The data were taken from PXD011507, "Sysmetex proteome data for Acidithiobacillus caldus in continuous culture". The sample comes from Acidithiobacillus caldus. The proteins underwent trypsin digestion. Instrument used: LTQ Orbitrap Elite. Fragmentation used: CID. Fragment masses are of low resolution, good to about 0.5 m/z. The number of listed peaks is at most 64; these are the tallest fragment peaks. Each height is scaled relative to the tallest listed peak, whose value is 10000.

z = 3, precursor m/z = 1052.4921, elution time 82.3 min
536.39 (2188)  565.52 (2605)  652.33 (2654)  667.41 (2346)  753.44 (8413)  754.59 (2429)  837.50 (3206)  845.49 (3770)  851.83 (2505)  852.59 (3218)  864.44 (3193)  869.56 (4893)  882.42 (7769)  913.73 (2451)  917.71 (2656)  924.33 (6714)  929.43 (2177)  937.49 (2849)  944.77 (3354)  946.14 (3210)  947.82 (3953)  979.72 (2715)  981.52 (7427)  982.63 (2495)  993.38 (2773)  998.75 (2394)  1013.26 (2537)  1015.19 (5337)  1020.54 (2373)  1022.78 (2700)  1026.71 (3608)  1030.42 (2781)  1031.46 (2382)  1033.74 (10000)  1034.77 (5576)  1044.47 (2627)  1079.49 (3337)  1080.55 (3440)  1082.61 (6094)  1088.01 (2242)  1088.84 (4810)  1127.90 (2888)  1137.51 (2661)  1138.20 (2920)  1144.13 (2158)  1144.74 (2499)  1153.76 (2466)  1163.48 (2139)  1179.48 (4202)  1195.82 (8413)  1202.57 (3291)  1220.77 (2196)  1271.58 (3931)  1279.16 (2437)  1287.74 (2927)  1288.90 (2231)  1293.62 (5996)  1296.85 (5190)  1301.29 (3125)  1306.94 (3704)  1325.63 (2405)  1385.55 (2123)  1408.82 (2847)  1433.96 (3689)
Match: VGNEGVITVEEGSGFENELDVVEGMQFDR (good, 90%)
Precursor mass error: +4.6 ppm | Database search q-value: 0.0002 | From protein: Chaperonin GroEL (groEL, A0A1E7YW66) | Neutral mass: 3154.454 Da
Identified fragments: y6 (753.44), y6 M+1 (754.59), b9 (869.56), y7 (882.42), b18^2 (924.33), y8 (981.52), y8 M+1 (982.63), y18^2 (1015.19), y19^2 (1079.49), y9 (1080.55), b21^2 (1088.01), b22^2 (1137.51), y20^2 (1144.13), b13 (1271.58), b27^2 (1433.96)